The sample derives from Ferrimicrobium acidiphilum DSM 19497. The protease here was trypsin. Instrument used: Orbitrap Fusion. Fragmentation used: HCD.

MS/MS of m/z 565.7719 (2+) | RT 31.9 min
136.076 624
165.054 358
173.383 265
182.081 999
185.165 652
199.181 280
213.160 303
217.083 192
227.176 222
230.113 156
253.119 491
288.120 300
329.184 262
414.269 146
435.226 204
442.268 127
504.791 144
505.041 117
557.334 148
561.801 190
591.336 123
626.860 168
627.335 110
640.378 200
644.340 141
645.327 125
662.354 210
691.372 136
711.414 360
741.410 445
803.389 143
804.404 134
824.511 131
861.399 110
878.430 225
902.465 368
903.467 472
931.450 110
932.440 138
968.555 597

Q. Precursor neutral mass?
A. The value is 1129.529 Da, the product of (m/z − 1.00728) and 2.

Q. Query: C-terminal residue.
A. Residue: tyrosine (Y).

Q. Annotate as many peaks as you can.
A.
| m/z | ion |
|---|---|
| 182.081 | y1 |
| 253.119 | y2 |
| 329.184 | b3 |
| 442.268 | b4 |
| 662.354 | b6 |
| 878.430 | b8 |
| 644.340 | b6-H2O |
| 645.327 | b6-NH3 |
| 861.399 | b8-NH3 |
| 931.450 | b9-H2O |
| 932.440 | b9-NH3 |
| 288.120 | internal SEA |
| 136.076 | imm Y |

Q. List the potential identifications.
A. LTNLGYSEAY (secure, 99%)

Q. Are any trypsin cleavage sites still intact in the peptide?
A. It has none.

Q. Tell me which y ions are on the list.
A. y1 and y2.